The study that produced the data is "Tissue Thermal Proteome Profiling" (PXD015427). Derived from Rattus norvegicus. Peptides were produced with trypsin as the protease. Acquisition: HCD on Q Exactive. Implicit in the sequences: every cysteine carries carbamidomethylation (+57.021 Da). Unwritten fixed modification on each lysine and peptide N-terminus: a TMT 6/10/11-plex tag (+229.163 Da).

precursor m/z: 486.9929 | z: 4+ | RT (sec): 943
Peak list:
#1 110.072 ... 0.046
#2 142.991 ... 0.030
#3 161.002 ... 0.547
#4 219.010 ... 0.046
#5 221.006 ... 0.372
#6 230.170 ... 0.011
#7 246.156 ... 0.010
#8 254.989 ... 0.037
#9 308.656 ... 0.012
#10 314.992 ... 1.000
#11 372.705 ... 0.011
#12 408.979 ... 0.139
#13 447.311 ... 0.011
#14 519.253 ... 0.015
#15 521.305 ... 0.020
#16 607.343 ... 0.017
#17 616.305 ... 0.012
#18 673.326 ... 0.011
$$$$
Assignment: GPHHLDNSSPGPGSEAR picked at isotope +1
Posterior probability: 0.75
Next best: GPHHLDN(+0.98)SSPGPGSEAR [0.05]
The 1 Da shift has two readings: isotope or deamidation.
Peak identities (first sequence): immonium H at 110.07; b3 at 521.31; y5 at 519.25; y6 2+ at 308.66; y6 at 616.31; y7 at 673.33; whole tag at 230.17; y2 at 246.16